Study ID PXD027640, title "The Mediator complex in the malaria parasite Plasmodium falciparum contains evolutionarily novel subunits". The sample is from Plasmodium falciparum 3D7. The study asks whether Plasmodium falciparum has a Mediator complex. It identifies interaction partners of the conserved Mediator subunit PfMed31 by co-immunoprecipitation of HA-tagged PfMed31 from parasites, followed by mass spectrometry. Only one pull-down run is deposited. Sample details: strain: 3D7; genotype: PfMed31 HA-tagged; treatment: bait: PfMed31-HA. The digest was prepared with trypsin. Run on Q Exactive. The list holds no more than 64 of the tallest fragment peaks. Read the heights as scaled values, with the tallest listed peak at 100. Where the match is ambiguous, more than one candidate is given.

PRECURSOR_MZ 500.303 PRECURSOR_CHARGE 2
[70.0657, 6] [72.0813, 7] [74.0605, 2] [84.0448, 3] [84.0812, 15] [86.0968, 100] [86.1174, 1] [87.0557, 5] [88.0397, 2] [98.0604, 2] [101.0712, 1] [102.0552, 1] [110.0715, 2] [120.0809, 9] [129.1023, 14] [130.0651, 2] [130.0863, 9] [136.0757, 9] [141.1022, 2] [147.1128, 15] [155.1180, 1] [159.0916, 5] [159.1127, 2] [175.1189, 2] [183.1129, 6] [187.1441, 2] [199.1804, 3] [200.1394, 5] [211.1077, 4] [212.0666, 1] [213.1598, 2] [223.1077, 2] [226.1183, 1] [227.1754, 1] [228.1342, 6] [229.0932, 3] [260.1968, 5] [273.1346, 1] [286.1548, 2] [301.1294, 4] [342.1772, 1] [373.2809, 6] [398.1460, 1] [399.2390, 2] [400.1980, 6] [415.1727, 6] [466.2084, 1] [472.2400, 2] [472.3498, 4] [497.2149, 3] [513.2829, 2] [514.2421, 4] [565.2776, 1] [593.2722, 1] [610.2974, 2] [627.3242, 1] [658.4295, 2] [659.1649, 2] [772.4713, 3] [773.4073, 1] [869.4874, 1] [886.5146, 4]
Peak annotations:
| m/z | ion |
|---|---|
| 147.11 | y1 +K |
| 260.20 | y2 +I |
| 373.28 | y3 +L |
| 472.35 | y4 +V |
| 658.43 | y5 +W |
| 772.47 | y6 +N |
| 886.51 | y7 +N |
| 228.13 | b2 +IN |
| 342.18 | b3 +N |
| 627.32 | b5 +WV |
| 129.10 | y1-H2O |
| 130.09 | y1-NH3 |
| 869.49 | y7-NH3 |
| 211.11 | b2-NH3 |
| 610.30 | b5-NH3 |
| 200.14 | a2 |
| 199.18 | internal LI-CO |
| 213.16 | internal VL |
| 227.18 | internal LI |
| 229.09 | internal NN |
| 273.13 | internal NW-CO |
| 286.15 | internal WV |
| 301.13 | internal NW |
| 399.24 | internal WVL |
| 400.20 | internal NWV |
| 415.17 | internal NNW |
| 513.28 | internal NWVL |
| 514.24 | internal NNWV |
| 72.08 | immonium V |
| 84.08 | immonium K-NH3 |
| 86.10 | immonium L/I |
| 87.06 | immonium N |
| 159.09 | immonium W |
Proposed sequence: INNWVLIK - 0.99
Modified residues: none | Chemical formula: C48H78N12O11 | Calculated mass: 998.5913 Da | Bond coverage: 7 of 7 | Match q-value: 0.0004 | Order not shown by the fragments: none